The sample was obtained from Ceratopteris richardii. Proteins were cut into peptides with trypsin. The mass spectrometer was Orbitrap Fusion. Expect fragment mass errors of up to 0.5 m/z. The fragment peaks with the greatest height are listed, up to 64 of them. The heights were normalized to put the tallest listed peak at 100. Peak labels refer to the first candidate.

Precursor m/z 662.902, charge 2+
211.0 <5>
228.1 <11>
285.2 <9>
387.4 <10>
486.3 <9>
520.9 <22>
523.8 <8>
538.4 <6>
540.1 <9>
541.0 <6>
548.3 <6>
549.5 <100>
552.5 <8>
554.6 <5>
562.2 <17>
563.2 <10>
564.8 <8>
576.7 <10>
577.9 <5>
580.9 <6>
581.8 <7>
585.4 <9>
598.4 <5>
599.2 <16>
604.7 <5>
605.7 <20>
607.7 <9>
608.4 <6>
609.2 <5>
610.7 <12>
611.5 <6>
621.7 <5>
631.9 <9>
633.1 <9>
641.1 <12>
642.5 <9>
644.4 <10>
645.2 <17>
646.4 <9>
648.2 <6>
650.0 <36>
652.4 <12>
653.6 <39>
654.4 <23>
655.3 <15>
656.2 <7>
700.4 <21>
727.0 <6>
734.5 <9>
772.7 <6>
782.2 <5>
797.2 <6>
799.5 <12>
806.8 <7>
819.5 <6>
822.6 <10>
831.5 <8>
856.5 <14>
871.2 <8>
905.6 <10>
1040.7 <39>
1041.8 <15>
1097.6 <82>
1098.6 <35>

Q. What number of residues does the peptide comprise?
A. Number of residues: 13.

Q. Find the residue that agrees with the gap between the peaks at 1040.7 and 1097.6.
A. Delta = 56.9; match: glycine (G) (residue mass 57.0).

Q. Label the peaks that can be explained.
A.
486.3 y4
700.4 y6 +TI
799.5 y7 +V
856.5 y8 +G
1040.7 y10 +PS
520.9 y10²⁺
1097.6 y11 +G
549.5 y11²⁺
228.1 b2 +NI
285.2 b3 +G
211.0 b2-NH3
608.4 b7-NH3
653.6 precursor-H2O²⁺
1041.8 y10+i
1098.6 y11+i

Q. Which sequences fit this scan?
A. NIGPSGVTIVIVR - 0.99

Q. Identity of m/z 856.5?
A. The m/z 856.5 peak is y8, meaning the last 8 residues (GVTIVIVR), charge 1+.

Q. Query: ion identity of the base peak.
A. That peak, m/z 549.5, is y11²⁺: the last 11 residues (GPSGVTIVIVR), charge 2+.

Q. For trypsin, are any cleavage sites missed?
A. There are none.